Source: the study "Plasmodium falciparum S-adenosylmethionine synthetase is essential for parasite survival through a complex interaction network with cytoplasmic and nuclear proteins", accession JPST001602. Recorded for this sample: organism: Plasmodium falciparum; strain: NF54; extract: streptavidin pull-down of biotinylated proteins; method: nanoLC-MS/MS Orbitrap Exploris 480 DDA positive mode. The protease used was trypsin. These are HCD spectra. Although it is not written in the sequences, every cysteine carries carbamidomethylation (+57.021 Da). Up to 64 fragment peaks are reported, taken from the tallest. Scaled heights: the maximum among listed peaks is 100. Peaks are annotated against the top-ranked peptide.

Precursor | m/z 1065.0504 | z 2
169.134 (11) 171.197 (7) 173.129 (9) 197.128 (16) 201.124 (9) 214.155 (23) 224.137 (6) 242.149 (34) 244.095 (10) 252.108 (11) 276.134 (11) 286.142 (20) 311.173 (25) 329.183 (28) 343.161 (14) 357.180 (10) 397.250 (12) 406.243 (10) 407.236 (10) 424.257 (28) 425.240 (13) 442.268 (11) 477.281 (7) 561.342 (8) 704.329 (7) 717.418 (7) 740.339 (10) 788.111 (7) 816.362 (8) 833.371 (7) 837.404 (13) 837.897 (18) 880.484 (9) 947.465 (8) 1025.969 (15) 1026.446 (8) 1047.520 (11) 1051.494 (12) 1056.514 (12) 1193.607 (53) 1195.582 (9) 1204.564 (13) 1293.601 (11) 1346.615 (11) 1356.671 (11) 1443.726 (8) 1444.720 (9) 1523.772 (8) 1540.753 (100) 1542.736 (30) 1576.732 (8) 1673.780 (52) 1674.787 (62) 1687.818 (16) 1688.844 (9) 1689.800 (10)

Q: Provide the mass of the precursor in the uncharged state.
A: The m/z less the proton mass (1.00728), all multiplied by 2, is 2128.086 Da.

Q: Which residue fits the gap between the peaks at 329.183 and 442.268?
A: Observed difference: 113.085. Matching residue: leucine or isoleucine (L/I). Residue mass: 113.084.

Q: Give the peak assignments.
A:
- 1540.753: y13
- 1193.607: y10
- 242.149: b2
- 329.183: b3
- 424.257: b4-H2O
- 311.173: b3-H2O
- 214.155: a2
- 1687.818: y14
- 425.240: b4-NH3
- 1056.514: p-NH3^2
- 1356.671: y11
- 442.268: b4
- 357.180: internal NIE
- 201.124: internal LS
- 173.129: internal LS-CO
- 1444.720: y12 iso1
- 880.484: y7
- 1443.726: y12
- 717.418: y6
- 704.329: internal PSEYNI
- 224.137: b2-H2O

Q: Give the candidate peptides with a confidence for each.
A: QLSLFPSYPSEYNIEITK [0.99]

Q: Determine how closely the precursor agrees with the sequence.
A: The error is +6.3 ppm relative to the theoretical m/z of 1065.0437.

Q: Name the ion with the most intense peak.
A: m/z 1540.753 is identified as y13, representing the last 13 residues (PSYPSEYNIEITK), charge 1+.

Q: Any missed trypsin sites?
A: Zero missed sites.